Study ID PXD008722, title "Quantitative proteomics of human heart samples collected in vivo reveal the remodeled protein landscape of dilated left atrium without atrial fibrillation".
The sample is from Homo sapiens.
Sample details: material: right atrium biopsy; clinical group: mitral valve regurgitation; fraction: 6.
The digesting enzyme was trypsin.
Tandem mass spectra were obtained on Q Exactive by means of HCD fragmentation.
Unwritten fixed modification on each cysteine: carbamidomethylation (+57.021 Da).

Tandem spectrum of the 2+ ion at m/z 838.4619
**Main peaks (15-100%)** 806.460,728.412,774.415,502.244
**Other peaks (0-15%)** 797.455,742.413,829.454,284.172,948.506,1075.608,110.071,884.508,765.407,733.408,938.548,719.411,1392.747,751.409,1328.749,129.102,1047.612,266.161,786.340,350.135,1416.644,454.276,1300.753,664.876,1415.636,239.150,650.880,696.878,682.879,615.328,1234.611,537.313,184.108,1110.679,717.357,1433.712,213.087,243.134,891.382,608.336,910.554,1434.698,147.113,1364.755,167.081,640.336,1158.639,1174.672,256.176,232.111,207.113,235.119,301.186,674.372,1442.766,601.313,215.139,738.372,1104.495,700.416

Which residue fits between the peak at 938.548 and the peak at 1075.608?
For a gap of 137.060, the match is histidine (H), with residue mass 137.059.

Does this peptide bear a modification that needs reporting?
Yes, oxidation on M10.

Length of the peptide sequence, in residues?
It has 14 residues.

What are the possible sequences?
VRMDLLPLHM(+15.99)GLHK [99%]

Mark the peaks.
147.11 (y1), 284.17 (y2), 454.28 (y4), 601.31 (y5), 738.37 (y6), 948.51 (y8), 1174.67 (y10), 256.18 (b2), 502.24 (b4), 615.33 (b5), 728.41 (b6), 938.55 (b8), 1075.61 (b9), 640.34 (b11++), 1392.75 (b12), 696.88 (b12++), 765.41 (b13++), 129.10 (y1-H2O), 266.16 (y2-H2O), 537.31 (y5-CH4SO), 674.37 (y6-CH4SO), 884.51 (y8-CH4SO), 1110.68 (y10-CH4SO), 239.15 (b2-NH3), 1158.64 (b10-CH4SO), 1328.75 (b12-CH4SO), 700.42 (a6), 910.55 (a8), 1047.61 (a9), 1364.76 (a12), 806.46 (precursor-CH4SO++), 829.45 (precursor-H2O++), 110.07 (imm. H)

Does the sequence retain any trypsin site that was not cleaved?
1, on the C-terminal side of R2.